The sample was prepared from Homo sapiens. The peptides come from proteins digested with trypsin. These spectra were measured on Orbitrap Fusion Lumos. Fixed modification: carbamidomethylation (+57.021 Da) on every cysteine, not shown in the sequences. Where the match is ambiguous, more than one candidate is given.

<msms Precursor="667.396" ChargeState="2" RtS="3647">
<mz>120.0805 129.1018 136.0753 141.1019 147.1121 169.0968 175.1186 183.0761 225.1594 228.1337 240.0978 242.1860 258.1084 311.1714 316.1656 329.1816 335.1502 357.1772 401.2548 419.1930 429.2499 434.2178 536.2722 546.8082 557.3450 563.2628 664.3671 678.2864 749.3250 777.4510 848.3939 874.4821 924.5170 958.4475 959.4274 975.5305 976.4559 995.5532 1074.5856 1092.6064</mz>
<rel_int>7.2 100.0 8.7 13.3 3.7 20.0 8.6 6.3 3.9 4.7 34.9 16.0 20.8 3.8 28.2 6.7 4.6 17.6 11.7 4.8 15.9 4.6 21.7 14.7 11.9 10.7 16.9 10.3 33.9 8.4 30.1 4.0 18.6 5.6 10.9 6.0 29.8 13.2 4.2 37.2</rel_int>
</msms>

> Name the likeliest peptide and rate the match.
LKPAFIKPYGTV, 0.99

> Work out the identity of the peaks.
120.0805 is Imm-F, 136.0753 is Imm-Y, 225.1594 is b2-NH3+, 242.1860 is b2+, 316.1656 is int(PAF), 419.1930 is int(PYGT), 429.2499 is int(PAFI), 536.2722 is y5+, 546.8082 is y10++, 557.3450 is b5+, 664.3671 is y6+, 777.4510 is y7+, 924.5170 is y8+, 995.5532 is y9+, 1092.6064 is y10+

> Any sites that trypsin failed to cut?
None.

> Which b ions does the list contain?
b2 and b5.

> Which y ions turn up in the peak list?
y5, y6, y7, y8, y9 and y10.

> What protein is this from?
Trifunctional enzyme subunit beta, mitochondrial (HADHB, P55084), residues 292 to 303.